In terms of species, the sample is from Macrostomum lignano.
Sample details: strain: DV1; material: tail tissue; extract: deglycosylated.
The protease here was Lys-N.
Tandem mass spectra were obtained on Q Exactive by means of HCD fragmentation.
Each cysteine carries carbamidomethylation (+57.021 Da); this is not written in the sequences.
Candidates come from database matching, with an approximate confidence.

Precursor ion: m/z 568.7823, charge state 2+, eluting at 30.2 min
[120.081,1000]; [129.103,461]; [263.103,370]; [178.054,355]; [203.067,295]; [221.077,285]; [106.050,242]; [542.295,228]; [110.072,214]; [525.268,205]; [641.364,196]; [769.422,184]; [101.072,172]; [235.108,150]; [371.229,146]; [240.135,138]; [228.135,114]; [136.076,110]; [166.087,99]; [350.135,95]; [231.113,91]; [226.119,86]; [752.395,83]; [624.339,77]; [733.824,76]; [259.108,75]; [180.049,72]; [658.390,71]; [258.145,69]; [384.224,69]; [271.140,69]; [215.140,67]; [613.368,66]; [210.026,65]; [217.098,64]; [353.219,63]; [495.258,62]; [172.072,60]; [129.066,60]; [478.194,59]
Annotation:
y1 106.050
y2 221.077
b2 258.145
b3 371.229
b5 542.295
b6 641.364
b7 769.422
y2-H2O 203.067
y3-H2O 350.135
y4-H2O 478.194
b2-H2O 240.135
b3-H2O 353.219
b5-NH3 525.268
b6-NH3 624.339
b7-NH3 752.395
a6 613.368
GN internal 172.072
VQ internal 228.135
FD-CO internal 235.108
FD internal 263.103
GNV internal 271.140
IGNV internal 384.224
Q immonium 101.072
F immonium 120.081
Leading candidate: KEIGNVQFDS - 99%
Mods: none | Elemental formula: C49H77N13O18 | Error: -0.8 ppm | Matched intensity: 69% | Cleavages seen: 7 of 9 | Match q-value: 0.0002 | Measured neutral mass: 1135.550 Da | Order not shown by the fragments: K1-E2, G4-N5